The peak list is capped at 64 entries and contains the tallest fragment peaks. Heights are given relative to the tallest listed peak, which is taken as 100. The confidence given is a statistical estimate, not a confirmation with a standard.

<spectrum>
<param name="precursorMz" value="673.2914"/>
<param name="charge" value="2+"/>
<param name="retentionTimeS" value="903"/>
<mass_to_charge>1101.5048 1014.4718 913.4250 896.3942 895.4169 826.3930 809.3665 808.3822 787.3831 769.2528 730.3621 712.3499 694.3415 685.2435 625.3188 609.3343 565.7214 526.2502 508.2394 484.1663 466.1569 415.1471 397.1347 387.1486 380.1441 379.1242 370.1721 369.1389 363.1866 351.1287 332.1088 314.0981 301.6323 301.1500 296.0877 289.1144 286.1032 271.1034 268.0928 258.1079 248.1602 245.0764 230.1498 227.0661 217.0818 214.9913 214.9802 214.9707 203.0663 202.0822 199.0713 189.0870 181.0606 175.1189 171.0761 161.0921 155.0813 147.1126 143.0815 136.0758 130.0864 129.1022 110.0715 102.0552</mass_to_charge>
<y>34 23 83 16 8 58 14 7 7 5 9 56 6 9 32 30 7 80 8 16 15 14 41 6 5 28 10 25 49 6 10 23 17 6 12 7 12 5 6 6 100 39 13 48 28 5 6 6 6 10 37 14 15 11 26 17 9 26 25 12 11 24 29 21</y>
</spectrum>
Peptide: EDSTSNSVYDTK
Probability: 99%
Mass error: +0.1 ppm; Intensity explained: 69%; Bond coverage: 10 of 11; Precursor neutral mass: 1344.568 Da; Order not shown by the fragments: E1-D2
Peak assignments: 102.06 a1; 129.10 y1-H2O; 130.09 y1-NH3; 136.08 imm(Y); 147.11 y1; 161.09 internal ST-CO; 171.08 internal ST-H2O; 189.09 internal ST; 202.08 internal SN; 203.07 internal DS; 217.08 a2; 227.07 b2-H2O; 230.15 y2-H2O; 245.08 b2; 248.16 y2; 271.10 internal SNS-H2O; 289.11 internal SNS; 301.15 internal NSV; 314.10 b3-H2O; 332.11 b3; 363.19 y3; 380.14 internal YDT; 415.15 b4-H2O; 508.24 y4-H2O; 526.25 y4; 625.32 y5; 694.34 y6-H2O; 712.35 y6; 808.38 y7-H2O; 809.37 y7-NH3; 826.39 y7; 895.42 y8-H2O; 896.39 y8-NH3; 913.43 y8; 1014.47 y9; 1101.50 y10

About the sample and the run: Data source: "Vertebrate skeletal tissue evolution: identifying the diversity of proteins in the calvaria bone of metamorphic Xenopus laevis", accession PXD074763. The analysed material came from Xenopus laevis. Sample conditions: material: calvaria bone (frontoparietal); time: stage NF60 (metamorphic tadpole). Digestion: trypsin. Instrument used: Q Exactive HF-X. Fragmentation used: HCD.